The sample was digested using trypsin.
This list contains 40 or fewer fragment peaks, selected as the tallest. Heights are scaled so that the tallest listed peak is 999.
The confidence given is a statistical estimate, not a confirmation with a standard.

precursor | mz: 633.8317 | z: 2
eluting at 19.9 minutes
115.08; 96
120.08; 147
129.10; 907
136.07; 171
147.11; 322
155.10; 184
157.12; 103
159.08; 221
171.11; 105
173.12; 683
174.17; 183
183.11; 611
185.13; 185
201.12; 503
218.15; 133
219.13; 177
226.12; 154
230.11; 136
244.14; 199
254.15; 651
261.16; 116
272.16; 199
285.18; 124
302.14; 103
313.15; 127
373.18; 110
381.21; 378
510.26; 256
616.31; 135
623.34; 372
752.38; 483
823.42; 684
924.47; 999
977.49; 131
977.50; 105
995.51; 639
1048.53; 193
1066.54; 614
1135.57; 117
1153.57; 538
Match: LSAATAELEYAK - firm, 99%
PTMs: none
Chemical formula: C56H91N13O20
Calculated mass: 1265.6503 Da
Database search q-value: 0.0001
Measured neutral mass: 1265.649 Da
Order not fixed by the main ion series: A11-K12
Interpreted peaks:
| m/z | ion |
|---|---|
| 136.07 | Imm-Y |
| 159.08 | SA internal |
| 183.11 | b(2)-H2O+ |
| 218.15 | y(2)+ |
| 230.11 | SAA internal |
| 254.15 | b(3)-H2O+ |
| 272.16 | b(3)+ |
| 381.21 | y(3)+ |
| 510.26 | y(4)+ |
| 623.34 | y(5)+ |
| 752.38 | y(6)+ |
| 823.42 | y(7)+ |
| 924.47 | y(8)+ |
| 977.49 | y(9)-H2O+ |
| 995.51 | y(9)+ |
| 1048.53 | y(10)-H2O+ |
| 1066.54 | y(10)+ |
| 1135.57 | y(11)-H2O+ |
| 1153.57 | y(11)+ |